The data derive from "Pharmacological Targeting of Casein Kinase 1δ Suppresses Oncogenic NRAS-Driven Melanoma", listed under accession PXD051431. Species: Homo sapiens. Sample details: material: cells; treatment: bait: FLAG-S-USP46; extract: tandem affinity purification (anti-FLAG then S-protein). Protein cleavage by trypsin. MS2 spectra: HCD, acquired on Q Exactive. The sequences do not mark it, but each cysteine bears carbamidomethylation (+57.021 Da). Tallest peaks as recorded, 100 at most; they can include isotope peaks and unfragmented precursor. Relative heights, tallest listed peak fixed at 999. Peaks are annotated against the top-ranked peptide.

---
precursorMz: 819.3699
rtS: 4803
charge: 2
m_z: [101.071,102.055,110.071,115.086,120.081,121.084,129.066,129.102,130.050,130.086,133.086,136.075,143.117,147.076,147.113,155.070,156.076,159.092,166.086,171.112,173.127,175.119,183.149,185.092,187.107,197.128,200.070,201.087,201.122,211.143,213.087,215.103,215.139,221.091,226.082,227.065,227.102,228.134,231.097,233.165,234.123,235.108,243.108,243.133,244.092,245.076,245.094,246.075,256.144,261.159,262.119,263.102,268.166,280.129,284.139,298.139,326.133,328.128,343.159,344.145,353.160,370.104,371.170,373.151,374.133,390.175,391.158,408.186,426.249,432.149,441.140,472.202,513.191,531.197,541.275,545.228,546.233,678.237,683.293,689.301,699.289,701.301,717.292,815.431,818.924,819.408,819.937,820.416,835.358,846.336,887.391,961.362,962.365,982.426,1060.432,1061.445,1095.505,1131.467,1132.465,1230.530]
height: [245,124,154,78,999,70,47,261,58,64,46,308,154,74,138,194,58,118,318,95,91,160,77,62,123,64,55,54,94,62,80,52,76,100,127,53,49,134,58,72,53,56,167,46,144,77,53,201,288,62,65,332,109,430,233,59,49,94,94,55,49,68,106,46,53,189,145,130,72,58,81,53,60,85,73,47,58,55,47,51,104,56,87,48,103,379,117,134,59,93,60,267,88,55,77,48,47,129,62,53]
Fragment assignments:
120.081: F immonium
280.129: y2
263.102: y2-17
166.086: y1
101.071: Q immonium
390.175: y3-18
143.117: a2
391.158: y3-17
408.186: y3
1131.467: b10
102.055: E immonium
159.092: W immonium
268.166: b3
371.170: internal-PWS
171.112: b2
343.159: internal-DVQ
531.197: internal-PWSC
541.275: b5
121.084: F immonium M+1
262.119: y2-18
1132.465: b10 M+1
701.301: b6
344.145: internal-VED
1230.530: b11
472.202: internal-EDVQ
353.160: internal-PWS-18
326.133: internal-VED-18
683.293: b6-18
Matches:
#1 GLPWSCSVEDVQNF (prob. 0.99)
Chemical formula: C72H104N18O24S
Share of listed intensity explained: 39%
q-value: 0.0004
Protein's organism: Homo sapiens
Specificity: one end was not made by the enzyme
Order not fixed by the main ion series: G1-L2, W4-S5, S7-D10